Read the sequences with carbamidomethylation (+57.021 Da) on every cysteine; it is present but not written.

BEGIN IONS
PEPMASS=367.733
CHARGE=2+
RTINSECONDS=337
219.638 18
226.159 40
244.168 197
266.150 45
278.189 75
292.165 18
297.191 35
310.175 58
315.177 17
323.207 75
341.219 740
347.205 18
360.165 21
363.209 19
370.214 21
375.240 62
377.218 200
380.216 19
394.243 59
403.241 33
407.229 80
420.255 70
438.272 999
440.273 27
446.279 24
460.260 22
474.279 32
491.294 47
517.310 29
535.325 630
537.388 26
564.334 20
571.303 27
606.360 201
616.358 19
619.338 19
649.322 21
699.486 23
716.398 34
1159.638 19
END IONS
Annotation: y_4++ at 219.638 | y_2+ at 244.168 | int(APP) at 266.150 | int(PPP) at 292.165 | b_3+ at 297.191 | y_3-H2O+ at 323.207 | y_3+ at 341.219 | b_4-NH3+ at 377.218 | b_4+ at 394.243 | y_4+ at 438.272 | b_5-NH3+ at 474.279 | b_5+ at 491.294 | y_5+ at 535.325 | y_6+ at 606.360
Rank 1: KAPPPPK (0.98)
PTMs: none
Theoretical neutral mass: 733.4487 Da
Neutral mass: 733.451 Da
Residues the ladder does not order: P6-K7

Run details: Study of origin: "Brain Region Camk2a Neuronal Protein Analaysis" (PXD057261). The sample was taken from Mus musculus. Sample details: extract: BONCAT-labelled protein enrichment (DBCO beads). Proteins were proteolysed with trypsin. What were the spectra measured on? timsTOF Pro.